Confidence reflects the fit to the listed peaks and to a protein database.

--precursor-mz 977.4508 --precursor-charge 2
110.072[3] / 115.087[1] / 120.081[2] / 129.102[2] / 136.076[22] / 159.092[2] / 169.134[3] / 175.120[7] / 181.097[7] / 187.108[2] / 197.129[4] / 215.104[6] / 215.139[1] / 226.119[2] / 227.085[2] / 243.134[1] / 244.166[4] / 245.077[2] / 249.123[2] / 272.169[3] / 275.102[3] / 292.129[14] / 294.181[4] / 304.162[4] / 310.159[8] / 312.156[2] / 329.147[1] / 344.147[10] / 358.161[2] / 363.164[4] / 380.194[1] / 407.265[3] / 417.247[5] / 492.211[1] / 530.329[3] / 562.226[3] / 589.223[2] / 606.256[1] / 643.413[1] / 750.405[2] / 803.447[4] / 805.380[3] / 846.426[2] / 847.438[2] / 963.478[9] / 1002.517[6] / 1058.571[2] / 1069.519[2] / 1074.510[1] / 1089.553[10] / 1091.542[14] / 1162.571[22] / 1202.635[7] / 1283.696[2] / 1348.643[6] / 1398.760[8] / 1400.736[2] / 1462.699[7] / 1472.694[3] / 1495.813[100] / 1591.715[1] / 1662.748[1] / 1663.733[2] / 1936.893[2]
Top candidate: YQAENWAQC(+57.02)C(+57.02)LLLER
Assignment confidence: almost certain, 99%
Modifications: carbamidomethylation on C9 and carbamidomethylation on C10
Calculated mass: 1952.8873 Da
Matched intensity: 36%
Bonds covered: 13 of 14
Precursor neutral mass: 1952.887 Da
Assignments: 175.120 y1 +R, 304.162 y2 +E, 417.247 y3 +L, 530.329 y4 +L, 643.413 y5 +L, 803.447 y6 +C(+57.02), 963.478 y7 +C(+57.02), 1091.542 y8 +Q, 1162.571 y9 +A, 1348.643 y10 +W, 1462.699 y11 +N, 1591.715 y12 +E, 1662.748 y13 +A, 292.129 b2 +YQ, 363.164 b3 +A, 492.211 b4 +E, 606.256 b5 +N, 1074.510 y8-NH3, 275.102 b2-NH3, 589.223 b5-NH3, 329.147 QAE internal, 136.076 Imm-Y, 159.092 Imm-W

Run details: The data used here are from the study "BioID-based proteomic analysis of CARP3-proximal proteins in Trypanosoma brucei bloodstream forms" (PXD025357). In terms of species, the sample is from Trypanosoma brucei. Sample conditions: material: cells; time: bloodstream form. Digestion of the proteins employed trypsin. Analysis was carried out on Q Exactive. These are deconvoluted peaks, so an ion of higher charge, the precursor included, can appear at its 1+ m/z.